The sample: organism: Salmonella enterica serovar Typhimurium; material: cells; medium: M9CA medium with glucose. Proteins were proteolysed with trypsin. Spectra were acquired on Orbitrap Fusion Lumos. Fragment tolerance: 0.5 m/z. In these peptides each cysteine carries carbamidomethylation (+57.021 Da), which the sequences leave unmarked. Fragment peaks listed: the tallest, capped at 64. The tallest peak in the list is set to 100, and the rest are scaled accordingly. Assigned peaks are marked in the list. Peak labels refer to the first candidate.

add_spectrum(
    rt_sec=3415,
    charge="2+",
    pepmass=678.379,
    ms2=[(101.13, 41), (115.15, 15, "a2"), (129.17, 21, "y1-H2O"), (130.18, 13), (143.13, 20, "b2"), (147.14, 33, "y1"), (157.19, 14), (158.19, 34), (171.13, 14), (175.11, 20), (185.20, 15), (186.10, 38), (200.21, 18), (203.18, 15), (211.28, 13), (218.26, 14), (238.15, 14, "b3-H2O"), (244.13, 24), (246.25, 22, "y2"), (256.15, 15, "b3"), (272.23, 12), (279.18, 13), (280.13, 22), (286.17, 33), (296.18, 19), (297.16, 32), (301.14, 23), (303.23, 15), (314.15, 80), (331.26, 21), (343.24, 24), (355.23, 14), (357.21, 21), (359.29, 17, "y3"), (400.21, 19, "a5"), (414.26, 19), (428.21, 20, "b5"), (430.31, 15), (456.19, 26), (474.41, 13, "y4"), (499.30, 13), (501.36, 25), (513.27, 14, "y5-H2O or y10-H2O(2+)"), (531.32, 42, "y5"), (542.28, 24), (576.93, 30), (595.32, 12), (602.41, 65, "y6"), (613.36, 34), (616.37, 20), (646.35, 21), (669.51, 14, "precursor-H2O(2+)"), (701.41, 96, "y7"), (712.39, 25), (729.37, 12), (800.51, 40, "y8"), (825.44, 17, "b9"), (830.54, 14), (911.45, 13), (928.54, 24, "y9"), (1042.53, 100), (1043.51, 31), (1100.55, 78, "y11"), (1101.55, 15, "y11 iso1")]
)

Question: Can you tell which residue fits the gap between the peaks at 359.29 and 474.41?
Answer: Delta = 115.12; match: aspartate (D) (residue mass 115.03).

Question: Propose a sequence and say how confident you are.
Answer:
  AAIGDQVVAGDIVK (prob. 0.99)